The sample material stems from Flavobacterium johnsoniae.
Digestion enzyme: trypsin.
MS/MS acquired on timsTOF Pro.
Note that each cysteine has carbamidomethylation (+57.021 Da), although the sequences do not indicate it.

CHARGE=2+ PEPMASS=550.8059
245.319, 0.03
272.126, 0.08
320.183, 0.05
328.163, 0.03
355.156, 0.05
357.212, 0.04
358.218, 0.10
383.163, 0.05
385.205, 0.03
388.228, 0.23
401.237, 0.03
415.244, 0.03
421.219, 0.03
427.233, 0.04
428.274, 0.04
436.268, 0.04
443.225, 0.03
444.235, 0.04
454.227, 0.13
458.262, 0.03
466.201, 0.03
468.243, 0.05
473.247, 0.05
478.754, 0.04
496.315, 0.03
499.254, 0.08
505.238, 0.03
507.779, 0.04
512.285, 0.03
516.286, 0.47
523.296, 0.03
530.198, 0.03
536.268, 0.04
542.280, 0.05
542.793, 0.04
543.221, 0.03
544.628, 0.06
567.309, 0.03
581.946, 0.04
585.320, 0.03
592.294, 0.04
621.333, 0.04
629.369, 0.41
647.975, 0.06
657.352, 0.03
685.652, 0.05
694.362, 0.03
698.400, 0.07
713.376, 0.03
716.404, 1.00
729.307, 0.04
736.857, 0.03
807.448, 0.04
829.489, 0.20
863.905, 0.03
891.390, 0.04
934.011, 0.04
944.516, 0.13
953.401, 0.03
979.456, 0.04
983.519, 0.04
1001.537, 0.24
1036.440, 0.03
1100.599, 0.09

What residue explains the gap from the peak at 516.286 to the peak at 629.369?
Observed 113.083, residue mass 113.084, matched to leucine or isoleucine (L/I).

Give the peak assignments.
388.228 = y4, 516.286 = y5, 629.369 = y6, 716.404 = y7, 829.489 = y8, 415.244 = y8^2+, 944.516 = y9, 1001.537 = y10, 272.126 = b3, 385.205 = b4, 585.320 = b6, 713.376 = b7, 499.254 = y5-17, 698.400 = y7-18, 983.519 = y10-18, 454.227 = b5-18, 567.309 = b6-18, 357.212 = a4, 542.280 = prec-17^2+, 1100.599 = prec

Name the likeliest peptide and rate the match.
VGDLSIQGGVR
Estimated probability: 99%

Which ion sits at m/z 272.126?
What appears at m/z 272.126 is b3, namely the first 3 residues (VGD), charge 1+.